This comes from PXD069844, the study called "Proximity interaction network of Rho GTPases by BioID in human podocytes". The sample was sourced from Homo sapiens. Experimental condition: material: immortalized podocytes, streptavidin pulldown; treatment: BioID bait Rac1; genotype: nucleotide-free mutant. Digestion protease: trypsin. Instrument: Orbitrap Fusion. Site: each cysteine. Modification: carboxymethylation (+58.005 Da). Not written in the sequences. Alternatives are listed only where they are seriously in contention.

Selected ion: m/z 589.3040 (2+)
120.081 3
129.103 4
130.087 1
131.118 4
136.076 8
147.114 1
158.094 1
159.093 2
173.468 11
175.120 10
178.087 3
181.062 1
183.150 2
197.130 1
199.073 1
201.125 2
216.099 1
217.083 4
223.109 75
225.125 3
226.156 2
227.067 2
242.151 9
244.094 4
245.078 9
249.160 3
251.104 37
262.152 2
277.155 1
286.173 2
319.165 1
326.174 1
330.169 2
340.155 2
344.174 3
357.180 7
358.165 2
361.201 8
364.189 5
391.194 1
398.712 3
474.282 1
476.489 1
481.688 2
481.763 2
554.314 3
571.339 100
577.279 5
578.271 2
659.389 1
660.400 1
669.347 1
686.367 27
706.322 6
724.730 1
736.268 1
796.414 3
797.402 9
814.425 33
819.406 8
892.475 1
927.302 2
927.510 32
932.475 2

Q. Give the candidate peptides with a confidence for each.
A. SYLQDPIWR 0.99

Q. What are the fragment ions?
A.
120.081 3 [?]
129.103 4 [?]
130.087 1 [?]
131.118 4 [?]
136.076 8 [immonium Y]
147.114 1 [?]
158.094 1 [y1-NH3]
159.093 2 [immonium W]
173.468 11 [?]
175.120 10 [y1]
178.087 3 [?]
181.062 1 [?]
183.150 2 [?]
197.130 1 [?]
199.073 1 [?]
201.125 2 [?]
216.099 1 [internal QD-CO]
217.083 4 [?]
223.109 75 [a2]
225.125 3 [?]
226.156 2 [?]
227.067 2 [?]
242.151 9 [internal LQ]
244.094 4 [internal QD]
245.078 9 [?]
249.160 3 [internal YL-CO]
251.104 37 [b2]
262.152 2 [?]
277.155 1 [internal YL]
286.173 2 [y4++]
319.165 1 [?]
326.174 1 [internal DPI]
330.169 2 [?]
340.155 2 [?]
344.174 3 [y2-NH3]
357.180 7 [internal LQD]
358.165 2 [?]
361.201 8 [y2]
364.189 5 [b3]
391.194 1 [?]
398.712 3 [y6-H2O++]
474.282 1 [y3]
476.489 1 [?]
481.688 2 [?]
481.763 2 [?]
554.314 3 [y4-NH3]
571.339 100 [y4]
577.279 5 [?]
578.271 2 [?]
659.389 1 [?]
660.400 1 [?]
669.347 1 [y5-NH3]
686.367 27 [y5]
706.322 6 [?]
724.730 1 [?]
736.268 1 [?]
796.414 3 [y6-H2O]
797.402 9 [y6-NH3]
814.425 33 [y6]
819.406 8 [?]
892.475 1 [?]
927.302 2 [?]
927.510 32 [y7]
932.475 2 [?]
Probably co-isolated: DEILEWESR [z=2] - b2 245.078, y2 262.152, b3 358.165, y3 391.194, y4 577.279, y5 706.322, y6 819.406